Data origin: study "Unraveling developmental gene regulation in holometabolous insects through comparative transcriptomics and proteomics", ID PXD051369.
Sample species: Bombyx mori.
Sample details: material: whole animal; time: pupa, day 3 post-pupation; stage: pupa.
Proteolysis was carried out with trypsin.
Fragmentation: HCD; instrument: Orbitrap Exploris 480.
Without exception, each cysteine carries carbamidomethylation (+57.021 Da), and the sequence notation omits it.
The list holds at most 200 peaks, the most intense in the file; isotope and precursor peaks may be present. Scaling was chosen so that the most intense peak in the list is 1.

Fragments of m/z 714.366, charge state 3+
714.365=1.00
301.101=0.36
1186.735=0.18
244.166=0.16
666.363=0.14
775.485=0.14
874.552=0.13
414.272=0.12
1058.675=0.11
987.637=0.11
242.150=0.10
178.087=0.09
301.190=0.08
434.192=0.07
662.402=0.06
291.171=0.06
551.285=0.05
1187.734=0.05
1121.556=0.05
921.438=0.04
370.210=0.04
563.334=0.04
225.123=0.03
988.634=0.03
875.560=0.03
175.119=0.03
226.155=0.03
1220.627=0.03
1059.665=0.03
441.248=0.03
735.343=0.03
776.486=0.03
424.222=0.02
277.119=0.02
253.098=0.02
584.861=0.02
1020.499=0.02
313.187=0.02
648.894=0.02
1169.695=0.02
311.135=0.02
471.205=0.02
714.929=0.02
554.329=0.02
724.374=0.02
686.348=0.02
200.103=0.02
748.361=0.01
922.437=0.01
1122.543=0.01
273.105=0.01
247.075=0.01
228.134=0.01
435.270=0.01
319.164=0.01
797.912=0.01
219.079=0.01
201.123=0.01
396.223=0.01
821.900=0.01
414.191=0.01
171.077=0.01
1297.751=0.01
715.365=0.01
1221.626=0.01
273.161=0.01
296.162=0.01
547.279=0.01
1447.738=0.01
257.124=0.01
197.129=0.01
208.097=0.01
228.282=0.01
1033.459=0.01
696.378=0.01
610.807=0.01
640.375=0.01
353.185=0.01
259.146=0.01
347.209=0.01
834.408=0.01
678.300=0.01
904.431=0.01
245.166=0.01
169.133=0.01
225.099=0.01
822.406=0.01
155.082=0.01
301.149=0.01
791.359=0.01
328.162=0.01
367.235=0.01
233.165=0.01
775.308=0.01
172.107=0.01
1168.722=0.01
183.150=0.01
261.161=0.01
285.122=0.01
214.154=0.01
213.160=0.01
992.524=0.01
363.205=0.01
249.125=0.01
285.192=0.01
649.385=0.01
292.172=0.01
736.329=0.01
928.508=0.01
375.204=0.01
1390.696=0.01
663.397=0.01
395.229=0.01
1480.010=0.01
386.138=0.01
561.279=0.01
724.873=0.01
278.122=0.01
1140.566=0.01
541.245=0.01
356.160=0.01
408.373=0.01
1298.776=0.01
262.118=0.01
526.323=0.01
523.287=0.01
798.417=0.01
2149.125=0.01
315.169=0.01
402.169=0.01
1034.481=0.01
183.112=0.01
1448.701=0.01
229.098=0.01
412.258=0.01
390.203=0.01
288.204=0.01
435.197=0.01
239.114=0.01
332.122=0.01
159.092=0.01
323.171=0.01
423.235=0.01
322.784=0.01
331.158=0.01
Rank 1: [Acetyl]-YLDLFGGIVTVSVGHCHPK 80%
Neutral mass: 2140.076 Da
Peak assignments:
prec^3+: 714.37
y2: 244.17
a1: 178.09
b3: 434.19
a2: 291.17
y10: 1121.56
y8: 921.44
y2-18: 226.16
y11: 1220.63
y6: 735.34
y9: 1020.50
y14^2+: 724.37
y8 isotope: 922.44
b2: 319.16
y15^2+: 797.91
y11 isotope: 1221.63
b4: 547.28
y14: 1447.74
y11^2+: 610.81
y7: 834.41
b2-18: 301.15
a2 isotope: 292.17
y10^2+: 561.28
y14^2+ isotope: 724.87
y4: 541.25
y15^2+ isotope: 798.42
b3 isotope: 435.20